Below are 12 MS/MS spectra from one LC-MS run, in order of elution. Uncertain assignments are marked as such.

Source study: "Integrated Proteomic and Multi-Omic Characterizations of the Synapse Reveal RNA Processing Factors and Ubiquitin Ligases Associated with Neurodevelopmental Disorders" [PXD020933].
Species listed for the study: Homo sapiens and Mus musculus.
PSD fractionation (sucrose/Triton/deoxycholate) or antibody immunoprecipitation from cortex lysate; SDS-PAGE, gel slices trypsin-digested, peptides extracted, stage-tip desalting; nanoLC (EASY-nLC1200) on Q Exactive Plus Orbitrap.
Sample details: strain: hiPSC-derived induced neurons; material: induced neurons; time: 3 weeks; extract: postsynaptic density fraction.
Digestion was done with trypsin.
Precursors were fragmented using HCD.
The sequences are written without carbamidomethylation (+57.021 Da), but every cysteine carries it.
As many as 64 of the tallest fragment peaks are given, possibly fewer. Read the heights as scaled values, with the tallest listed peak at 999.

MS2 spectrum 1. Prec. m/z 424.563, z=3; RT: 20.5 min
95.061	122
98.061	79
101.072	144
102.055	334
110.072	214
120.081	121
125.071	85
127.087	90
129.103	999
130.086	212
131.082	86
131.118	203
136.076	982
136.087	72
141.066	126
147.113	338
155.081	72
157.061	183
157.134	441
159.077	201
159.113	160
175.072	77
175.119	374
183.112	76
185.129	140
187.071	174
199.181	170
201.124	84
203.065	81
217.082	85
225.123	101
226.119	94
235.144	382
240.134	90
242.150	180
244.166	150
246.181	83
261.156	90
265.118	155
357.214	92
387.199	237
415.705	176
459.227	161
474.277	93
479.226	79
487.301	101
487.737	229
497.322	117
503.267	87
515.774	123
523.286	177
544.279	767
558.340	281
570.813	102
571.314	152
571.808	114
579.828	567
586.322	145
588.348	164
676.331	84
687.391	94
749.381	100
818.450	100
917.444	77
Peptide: LQLSGPSDGNKR
Assignment confidence: 0.90
Could also be: none in contention
Interpreted peaks: {"175.119": "y1", "474.277": "y4", "676.331": "y6", "387.199": "y7++", "415.705": "y8++", "917.444": "y9", "459.227": "y9++", "515.774": "y10++", "242.150": "b2", "225.123": "b2-NH3", "101.072": "imm. Q"}

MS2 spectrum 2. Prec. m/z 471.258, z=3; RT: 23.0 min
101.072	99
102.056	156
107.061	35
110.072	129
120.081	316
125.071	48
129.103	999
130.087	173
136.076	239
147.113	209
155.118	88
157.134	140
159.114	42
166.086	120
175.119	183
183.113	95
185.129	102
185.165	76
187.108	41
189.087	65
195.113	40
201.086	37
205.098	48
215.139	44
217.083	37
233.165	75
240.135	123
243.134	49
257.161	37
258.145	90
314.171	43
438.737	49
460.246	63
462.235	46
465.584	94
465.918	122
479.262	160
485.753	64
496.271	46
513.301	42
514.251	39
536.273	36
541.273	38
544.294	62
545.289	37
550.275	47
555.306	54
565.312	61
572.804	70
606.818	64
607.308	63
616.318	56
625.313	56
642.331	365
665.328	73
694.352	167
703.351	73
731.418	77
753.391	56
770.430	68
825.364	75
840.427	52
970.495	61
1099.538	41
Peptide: KALEAEKYGFQK
Assignment confidence: 0.99
Could also be: none in contention
Interpreted peaks: {"147.113": "y1", "479.262": "y4", "240.135": "y4++", "642.331": "y5", "970.495": "y8", "485.753": "y8++", "1099.538": "y9", "550.275": "y9++", "606.818": "y10++", "513.301": "b5", "129.103": "y1-H2O", "130.087": "y1-NH3", "257.161": "y2-H2O", "258.145": "y2-NH3", "462.235": "y4-NH3", "753.391": "y6-NH3", "541.273": "y9-H2O++", "183.113": "b2-NH3", "496.271": "b5-NH3", "625.313": "b6-NH3", "465.584": "prec-NH3+++", "314.171": "int ALE", "101.072": "imm. Q", "102.056": "imm. E", "120.081": "imm. F", "136.076": "imm. Y", "465.918": "prec-NH3+++ iso1"}

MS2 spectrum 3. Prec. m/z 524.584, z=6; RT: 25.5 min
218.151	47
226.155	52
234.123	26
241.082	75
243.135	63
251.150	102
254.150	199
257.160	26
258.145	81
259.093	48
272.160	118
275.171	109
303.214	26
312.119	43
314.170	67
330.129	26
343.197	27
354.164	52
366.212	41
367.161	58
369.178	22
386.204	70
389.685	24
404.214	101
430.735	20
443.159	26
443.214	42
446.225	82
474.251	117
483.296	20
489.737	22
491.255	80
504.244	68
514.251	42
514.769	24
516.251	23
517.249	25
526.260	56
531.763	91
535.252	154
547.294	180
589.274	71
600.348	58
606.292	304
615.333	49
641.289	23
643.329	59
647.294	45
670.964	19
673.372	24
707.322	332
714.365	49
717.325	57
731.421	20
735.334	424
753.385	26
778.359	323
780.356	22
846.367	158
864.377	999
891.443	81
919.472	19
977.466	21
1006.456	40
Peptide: TTDVSTPKPAVIHECAEEDDSENGEKKR
Assignment confidence: 0.60
Could also be: none in contention
Interpreted peaks: {"303.214": "y2", "731.421": "y6", "366.212": "y6++", "430.735": "y7++", "474.251": "y8++", "531.763": "y9++", "589.274": "y10++", "600.348": "y5-NH3", "491.255": "b10-NH3++"}

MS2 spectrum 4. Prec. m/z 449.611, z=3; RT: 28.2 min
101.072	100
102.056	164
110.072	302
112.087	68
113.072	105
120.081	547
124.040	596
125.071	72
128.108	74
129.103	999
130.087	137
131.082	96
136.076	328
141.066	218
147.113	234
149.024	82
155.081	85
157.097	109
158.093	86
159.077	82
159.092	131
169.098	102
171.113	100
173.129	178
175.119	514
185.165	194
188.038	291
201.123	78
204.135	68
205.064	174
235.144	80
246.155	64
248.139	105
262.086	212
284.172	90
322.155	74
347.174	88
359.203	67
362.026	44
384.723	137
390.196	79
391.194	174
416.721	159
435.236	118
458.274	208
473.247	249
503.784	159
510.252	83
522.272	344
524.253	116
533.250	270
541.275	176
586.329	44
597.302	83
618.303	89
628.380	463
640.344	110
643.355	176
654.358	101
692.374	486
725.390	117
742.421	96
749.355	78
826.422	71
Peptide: VLKPAIALQEHK
Assignment confidence: 0.90
Could also be: none in contention
Interpreted peaks: {"147.113": "y1", "284.172": "y2", "541.275": "y4", "654.358": "y5", "725.390": "y6", "503.784": "y9++", "129.103": "y1-H2O", "130.087": "y1-NH3", "524.253": "y4-NH3", "185.165": "a2", "101.072": "imm. Q", "102.056": "imm. E", "110.072": "imm. H"}

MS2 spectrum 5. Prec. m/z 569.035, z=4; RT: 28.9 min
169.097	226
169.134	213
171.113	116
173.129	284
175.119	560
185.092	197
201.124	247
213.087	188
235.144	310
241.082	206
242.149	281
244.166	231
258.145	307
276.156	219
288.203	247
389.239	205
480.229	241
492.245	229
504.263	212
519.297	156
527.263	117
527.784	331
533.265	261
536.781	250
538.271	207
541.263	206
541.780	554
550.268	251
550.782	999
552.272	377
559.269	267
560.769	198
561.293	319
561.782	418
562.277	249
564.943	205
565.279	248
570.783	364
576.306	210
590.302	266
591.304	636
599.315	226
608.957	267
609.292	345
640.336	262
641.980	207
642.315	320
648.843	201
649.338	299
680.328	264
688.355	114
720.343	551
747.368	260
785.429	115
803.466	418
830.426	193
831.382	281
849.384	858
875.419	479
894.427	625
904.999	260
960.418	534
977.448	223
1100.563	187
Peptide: ETDQKKEAVAPVQEESDLEK
Assignment confidence: 0.90
Could also be: none in contention
Interpreted peaks: {"276.156": "y2", "389.239": "y3", "504.263": "y4", "591.304": "y5", "720.343": "y6", "849.384": "y7", "977.448": "y8", "1100.563": "b10", "550.782": "b10++", "599.315": "b11++", "648.843": "b12++", "258.145": "y2-H2O", "831.382": "y7-H2O", "960.418": "y8-NH3", "213.087": "b2-H2O", "541.780": "b10-H2O++", "590.302": "b11-H2O++", "640.336": "b12-NH3++", "242.149": "int AVA", "649.338": "b12++ iso1"}

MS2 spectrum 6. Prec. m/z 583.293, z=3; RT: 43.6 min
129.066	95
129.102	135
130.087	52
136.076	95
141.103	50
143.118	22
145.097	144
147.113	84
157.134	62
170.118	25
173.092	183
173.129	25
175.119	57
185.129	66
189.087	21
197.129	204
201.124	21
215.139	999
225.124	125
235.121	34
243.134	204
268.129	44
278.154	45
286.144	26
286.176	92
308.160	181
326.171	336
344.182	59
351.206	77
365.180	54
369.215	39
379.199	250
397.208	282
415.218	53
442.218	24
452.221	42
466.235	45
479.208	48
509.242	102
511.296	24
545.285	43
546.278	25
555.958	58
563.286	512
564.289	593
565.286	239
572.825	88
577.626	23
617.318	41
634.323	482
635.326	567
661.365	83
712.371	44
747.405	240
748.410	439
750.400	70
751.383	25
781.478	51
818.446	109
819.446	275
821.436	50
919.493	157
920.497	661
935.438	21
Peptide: TEFTLRGFSSAKEM(ox)K
Assignment confidence: 0.35
Could also be: CTKHNWKLDVSTMK (prob. 0.20)
More than one sequence is compatible with the scan.
Interpreted peaks (top candidate): {"147.113": "y1", "635.326": "y11++", "479.208": "b4", "748.410": "b6", "129.102": "y1-H2O", "130.087": "y1-NH3", "750.400": "y13-H2O++", "577.626": "prec-NH3+++"}

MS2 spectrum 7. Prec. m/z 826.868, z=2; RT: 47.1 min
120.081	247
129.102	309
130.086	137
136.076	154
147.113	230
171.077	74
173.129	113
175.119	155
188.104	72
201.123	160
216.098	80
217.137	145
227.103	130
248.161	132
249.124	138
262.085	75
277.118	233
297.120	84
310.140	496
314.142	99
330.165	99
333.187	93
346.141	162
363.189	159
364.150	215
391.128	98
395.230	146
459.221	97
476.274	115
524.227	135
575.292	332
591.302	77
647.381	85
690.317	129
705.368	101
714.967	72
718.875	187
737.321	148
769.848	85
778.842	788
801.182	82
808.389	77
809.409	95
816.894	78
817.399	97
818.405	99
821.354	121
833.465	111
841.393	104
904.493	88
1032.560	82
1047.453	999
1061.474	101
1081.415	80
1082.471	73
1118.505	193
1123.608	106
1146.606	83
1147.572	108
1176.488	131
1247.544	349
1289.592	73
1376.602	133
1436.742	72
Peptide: ANQQETEM(ox)FYFTK
Assignment confidence: 0.90
Could also be: none in contention
Interpreted peaks: {"147.113": "y1", "248.161": "y2", "395.230": "y3", "705.368": "y5", "1082.471": "y8", "314.142": "b3", "129.102": "y1-H2O", "130.086": "y1-NH3", "297.120": "b3-NH3", "120.081": "imm. F", "136.076": "imm. Y"}

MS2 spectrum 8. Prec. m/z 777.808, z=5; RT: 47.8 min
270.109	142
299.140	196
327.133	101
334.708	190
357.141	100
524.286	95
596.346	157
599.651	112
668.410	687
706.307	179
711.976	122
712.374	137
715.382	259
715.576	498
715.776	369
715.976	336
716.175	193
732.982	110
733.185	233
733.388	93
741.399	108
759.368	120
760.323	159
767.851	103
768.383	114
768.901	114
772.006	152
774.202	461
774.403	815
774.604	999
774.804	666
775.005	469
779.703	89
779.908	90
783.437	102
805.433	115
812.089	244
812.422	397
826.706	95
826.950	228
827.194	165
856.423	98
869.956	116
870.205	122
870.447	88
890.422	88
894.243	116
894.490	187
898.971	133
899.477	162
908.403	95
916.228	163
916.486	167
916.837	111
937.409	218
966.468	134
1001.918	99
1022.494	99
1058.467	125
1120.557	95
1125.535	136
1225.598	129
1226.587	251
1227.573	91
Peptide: QPSPGDSSGLLVGQKPDLPSQPHQDQPPSGGKPVVPTR
Assignment confidence: 0.60
Could also be: none in contention
Interpreted peaks: {"668.410": "y6", "334.708": "y6++", "596.346": "y12++", "898.971": "y17++", "599.651": "y17+++", "741.399": "y21+++", "812.089": "y23+++", "916.486": "y26+++", "908.403": "b10-H2O", "1120.557": "b12-H2O", "774.202": "prec-H2O^5", "774.403": "prec-NH3^5", "270.109": "int PGD", "357.141": "int SPGD", "524.286": "int PPSGGK", "774.604": "prec-NH3^5 iso1", "774.804": "prec-NH3^5 iso2", "775.005": "prec-NH3^5 iso3", "812.422": "y23+++ iso1", "899.477": "y17++ iso1"}

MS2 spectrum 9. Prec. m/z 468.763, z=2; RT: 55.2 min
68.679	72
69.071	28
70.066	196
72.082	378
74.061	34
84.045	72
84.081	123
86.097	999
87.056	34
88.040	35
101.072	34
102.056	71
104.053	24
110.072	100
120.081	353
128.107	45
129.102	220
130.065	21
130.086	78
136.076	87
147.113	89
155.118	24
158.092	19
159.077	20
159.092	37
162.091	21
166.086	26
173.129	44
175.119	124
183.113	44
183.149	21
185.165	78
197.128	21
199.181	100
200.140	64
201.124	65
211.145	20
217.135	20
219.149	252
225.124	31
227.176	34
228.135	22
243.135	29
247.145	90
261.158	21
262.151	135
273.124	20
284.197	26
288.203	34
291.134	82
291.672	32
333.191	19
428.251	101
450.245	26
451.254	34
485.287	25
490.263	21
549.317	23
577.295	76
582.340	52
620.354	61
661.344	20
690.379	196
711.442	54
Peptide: FVLSLDSR
Assignment confidence: 0.98
Could also be: none in contention
Interpreted peaks: {"175.119": "y1", "262.151": "y2", "490.263": "y4", "577.295": "y5", "690.379": "y6", "247.145": "b2", "158.092": "y1-NH3", "219.149": "a2", "173.129": "int LS-CO", "183.113": "int LS-H2O", "201.124": "int LS", "72.082": "imm. V", "86.097": "imm. L/I", "88.040": "imm. D", "120.081": "imm. F"}

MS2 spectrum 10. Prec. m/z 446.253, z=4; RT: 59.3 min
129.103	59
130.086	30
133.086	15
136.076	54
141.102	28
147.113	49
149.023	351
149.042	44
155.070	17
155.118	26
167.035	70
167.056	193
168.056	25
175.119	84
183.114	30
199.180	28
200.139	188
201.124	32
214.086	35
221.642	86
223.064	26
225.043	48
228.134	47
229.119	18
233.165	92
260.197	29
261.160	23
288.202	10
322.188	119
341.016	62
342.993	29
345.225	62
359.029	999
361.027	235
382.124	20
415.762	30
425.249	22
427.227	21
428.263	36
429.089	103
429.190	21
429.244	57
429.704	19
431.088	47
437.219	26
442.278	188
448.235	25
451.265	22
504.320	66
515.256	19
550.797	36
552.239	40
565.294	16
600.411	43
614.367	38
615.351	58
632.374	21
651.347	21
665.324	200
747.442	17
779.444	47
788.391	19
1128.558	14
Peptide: IDLHKGDYSVLVPGLR
Assignment confidence: 0.90
Could also be: none in contention
Interpreted peaks: {"175.119": "y1", "288.202": "y2", "345.225": "y3", "442.278": "y4", "221.642": "y4++", "229.119": "b2", "515.256": "b9++", "1128.558": "b10", "425.249": "y4-NH3", "201.124": "a2", "136.076": "imm. Y"}

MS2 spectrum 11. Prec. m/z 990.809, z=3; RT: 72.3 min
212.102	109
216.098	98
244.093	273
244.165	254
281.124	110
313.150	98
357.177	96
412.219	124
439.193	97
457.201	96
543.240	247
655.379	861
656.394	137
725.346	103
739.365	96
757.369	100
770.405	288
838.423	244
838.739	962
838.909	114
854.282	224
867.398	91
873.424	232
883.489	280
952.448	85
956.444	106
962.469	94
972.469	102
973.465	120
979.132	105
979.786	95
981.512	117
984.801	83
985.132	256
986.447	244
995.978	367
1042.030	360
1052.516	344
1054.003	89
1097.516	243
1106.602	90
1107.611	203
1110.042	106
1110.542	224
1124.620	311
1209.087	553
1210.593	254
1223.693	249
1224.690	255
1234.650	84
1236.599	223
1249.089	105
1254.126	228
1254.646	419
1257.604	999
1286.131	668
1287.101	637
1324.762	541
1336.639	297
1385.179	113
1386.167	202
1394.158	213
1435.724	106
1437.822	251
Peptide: SPNTGPPTDISGTPEGYYMFIETSRPR
Assignment confidence: 0.90
Could also be: none in contention
Interpreted peaks: {"873.424": "y14++", "952.448": "y16++", "995.978": "y17++", "1052.516": "y18++", "1110.042": "y19++", "1209.087": "y21++", "1257.604": "y22++", "1286.131": "y23++", "1336.639": "y24++", "457.201": "b5", "867.398": "b9", "1249.089": "y22-NH3++", "1385.179": "y25-NH3++", "281.124": "b3-H2O", "439.193": "b5-H2O", "962.469": "b10-H2O", "984.801": "prec-H2O+++", "985.132": "prec-NH3+++", "313.150": "int PNT", "1110.542": "y19++ iso1"}

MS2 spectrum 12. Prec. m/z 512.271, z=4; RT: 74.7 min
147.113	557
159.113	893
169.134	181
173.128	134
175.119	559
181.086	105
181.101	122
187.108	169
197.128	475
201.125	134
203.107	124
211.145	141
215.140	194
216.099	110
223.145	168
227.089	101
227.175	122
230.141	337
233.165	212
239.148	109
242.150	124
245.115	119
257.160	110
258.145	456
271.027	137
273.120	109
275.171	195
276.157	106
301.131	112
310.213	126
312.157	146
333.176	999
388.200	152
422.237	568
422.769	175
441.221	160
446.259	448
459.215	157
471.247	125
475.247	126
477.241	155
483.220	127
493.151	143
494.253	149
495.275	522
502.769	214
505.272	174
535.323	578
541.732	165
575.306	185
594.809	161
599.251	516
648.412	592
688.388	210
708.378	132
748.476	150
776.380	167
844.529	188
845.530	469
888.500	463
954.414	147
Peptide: MKQVEELYHSLLELGEK
Assignment confidence: 0.99
Could also be: none in contention
Interpreted peaks: {"147.113": "y1", "276.157": "y2", "333.176": "y3", "446.259": "y4", "575.306": "y5", "688.388": "y6", "888.500": "y8", "594.809": "y10++", "388.200": "b3", "258.145": "y2-H2O", "471.247": "int VEEL"}